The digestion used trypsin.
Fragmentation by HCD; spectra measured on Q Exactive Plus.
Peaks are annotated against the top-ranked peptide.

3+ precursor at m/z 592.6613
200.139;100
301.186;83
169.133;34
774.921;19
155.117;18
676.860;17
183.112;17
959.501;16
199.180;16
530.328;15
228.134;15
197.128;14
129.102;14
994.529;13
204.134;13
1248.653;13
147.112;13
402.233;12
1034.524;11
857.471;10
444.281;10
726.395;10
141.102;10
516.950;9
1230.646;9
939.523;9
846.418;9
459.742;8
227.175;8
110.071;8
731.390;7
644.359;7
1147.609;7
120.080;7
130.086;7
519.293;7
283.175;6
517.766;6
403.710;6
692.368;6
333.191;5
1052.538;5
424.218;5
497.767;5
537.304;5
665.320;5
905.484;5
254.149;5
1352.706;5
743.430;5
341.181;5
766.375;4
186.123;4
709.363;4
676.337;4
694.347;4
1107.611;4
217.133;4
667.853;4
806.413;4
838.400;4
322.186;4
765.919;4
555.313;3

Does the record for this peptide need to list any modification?
None.

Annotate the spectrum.
| m/z | ion |
|---|---|
| 147.112 | y1 |
| 204.134 | y2 |
| 301.186 | y3 |
| 402.233 | y4 |
| 644.359 | y6 |
| 743.430 | y7 |
| 857.471 | y8 |
| 994.529 | y9 |
| 497.767 | y9²⁺ |
| 1107.611 | y10 |
| 1352.706 | y13 |
| 676.860 | y13²⁺ |
| 726.395 | y14²⁺ |
| 774.921 | y15²⁺ |
| 516.950 | y15³⁺ |
| 228.134 | b2 |
| 129.102 | y1-H2O |
| 130.086 | y1-NH3 |
| 186.123 | y2-H2O |
| 283.175 | y3-H2O |
| 667.853 | y13-H2O²⁺ |
| 765.919 | y15-H2O²⁺ |
| 200.139 | a2 |
| 169.133 | internal PV-CO |
| 197.128 | internal PV |
| 254.149 | internal PVG |
| 341.181 | internal PVGS |
| 555.313 | internal PVGSTI |
| 110.071 | Imm-H |

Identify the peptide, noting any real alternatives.
NIPVGSTIHNVELTPGK 99%